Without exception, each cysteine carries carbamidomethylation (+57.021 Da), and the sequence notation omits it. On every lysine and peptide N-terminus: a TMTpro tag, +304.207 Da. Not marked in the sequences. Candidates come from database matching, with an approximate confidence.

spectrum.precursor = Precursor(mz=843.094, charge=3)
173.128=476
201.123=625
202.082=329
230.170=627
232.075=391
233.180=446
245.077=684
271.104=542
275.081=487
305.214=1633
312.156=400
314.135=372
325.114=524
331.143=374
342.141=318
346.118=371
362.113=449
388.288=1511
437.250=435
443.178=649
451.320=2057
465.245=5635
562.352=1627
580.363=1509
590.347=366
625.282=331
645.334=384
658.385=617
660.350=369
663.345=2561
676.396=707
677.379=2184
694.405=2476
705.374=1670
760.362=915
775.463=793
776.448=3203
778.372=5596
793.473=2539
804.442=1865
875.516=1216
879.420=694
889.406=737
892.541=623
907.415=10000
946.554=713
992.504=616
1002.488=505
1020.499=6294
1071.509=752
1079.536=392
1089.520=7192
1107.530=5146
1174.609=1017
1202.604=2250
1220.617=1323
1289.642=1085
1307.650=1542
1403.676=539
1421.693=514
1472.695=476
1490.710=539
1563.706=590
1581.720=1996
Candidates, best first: no reliable match
Measured neutral mass: 2526.260 Da

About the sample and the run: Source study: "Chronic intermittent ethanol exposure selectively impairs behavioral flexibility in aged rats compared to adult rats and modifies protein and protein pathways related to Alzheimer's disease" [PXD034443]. Biological source: Rattus norvegicus. Sample conditions: material: hippocampus; time: aged (70 weeks old at start); tmt mix: ethanol gavage and water gavage rats; fraction: 19. The proteins were cleaved with trypsin. Tandem mass spectra were obtained on Q Exactive HF.